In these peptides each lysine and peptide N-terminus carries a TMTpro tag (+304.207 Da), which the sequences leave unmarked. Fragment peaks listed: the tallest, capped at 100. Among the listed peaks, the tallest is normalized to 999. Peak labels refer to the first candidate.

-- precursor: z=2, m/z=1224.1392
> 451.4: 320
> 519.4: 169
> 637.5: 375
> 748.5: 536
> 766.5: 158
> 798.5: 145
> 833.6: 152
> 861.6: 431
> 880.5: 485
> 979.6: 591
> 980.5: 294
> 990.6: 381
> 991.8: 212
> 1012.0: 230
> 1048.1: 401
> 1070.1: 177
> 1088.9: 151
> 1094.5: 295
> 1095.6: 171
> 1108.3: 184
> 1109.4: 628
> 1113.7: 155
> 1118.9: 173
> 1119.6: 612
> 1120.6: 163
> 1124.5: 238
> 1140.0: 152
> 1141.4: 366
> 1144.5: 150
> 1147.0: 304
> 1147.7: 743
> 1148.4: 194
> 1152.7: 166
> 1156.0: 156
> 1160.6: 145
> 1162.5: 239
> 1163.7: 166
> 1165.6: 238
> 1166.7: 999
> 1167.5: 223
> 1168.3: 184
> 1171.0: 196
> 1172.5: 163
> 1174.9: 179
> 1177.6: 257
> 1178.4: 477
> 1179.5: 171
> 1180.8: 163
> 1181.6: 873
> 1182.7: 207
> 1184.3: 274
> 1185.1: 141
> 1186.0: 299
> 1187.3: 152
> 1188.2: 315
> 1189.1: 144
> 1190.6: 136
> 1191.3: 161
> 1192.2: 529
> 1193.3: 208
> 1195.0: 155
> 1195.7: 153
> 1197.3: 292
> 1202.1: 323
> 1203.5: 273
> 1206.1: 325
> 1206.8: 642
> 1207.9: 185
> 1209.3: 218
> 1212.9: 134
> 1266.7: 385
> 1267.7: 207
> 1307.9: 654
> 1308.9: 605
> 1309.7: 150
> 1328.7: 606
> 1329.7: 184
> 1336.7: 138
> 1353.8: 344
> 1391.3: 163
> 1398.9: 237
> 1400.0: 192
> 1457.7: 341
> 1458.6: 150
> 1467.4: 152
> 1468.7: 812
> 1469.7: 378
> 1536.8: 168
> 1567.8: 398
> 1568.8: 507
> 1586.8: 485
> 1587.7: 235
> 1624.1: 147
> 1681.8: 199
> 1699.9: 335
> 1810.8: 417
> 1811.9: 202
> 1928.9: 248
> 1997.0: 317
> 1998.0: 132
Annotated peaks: 451.4 (y1); 519.4 (b2); 637.5 (y3); 748.5 (b4); 766.5 (y4); 833.6 (a5); 861.6 (b5); 880.5 (y5); 979.6 (y6); 980.5 (y6 isotope); 990.6 (b6); 991.8 (b6 isotope); 1094.5 (y7); 1095.6 (y7 isotope); 1119.6 (b7); 1120.6 (b7 isotope); 1181.6 (y8); 1182.7 (y8 isotope); 1266.7 (b8); 1267.7 (b8 isotope); 1328.7 (y9); 1329.7 (y9 isotope); 1336.7 (b9-NH3); 1353.8 (b9); 1457.7 (y10); 1458.6 (y10 isotope); 1468.7 (b10); 1469.7 (b10 isotope); 1567.8 (b11); 1586.8 (y11); 1587.7 (y11 isotope); 1681.8 (b12 or y12-H2O); 1699.9 (y12); 1928.9 (y14); 1997.0 (b15); 1998.0 (b15 isotope)
Best candidate: TITQIEEFSDVNEGEK - very high, 99%
Chemical formula: C94[13C]14H173N21[15N]4O38 | Precursor mass error: -3.5 ppm | Matched intensity: 42% | Cleavages seen: 12 of 15 | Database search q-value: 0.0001 | Measured neutral mass: 2446.264 Da | Order not fixed by the main ion series: T1-I2, T3-Q4, G14-E15

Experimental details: Material from Homo sapiens was analysed. Sample details: strain: HEK293T; material: cultured cells; extract: AHA-labelled newly synthesized proteins, streptavidin enrichment. Proteolysis was carried out with trypsin. Fragment spectra were generated by CID and measured on Orbitrap Fusion Lumos. MS2 resolution: low (0.5 m/z tolerance).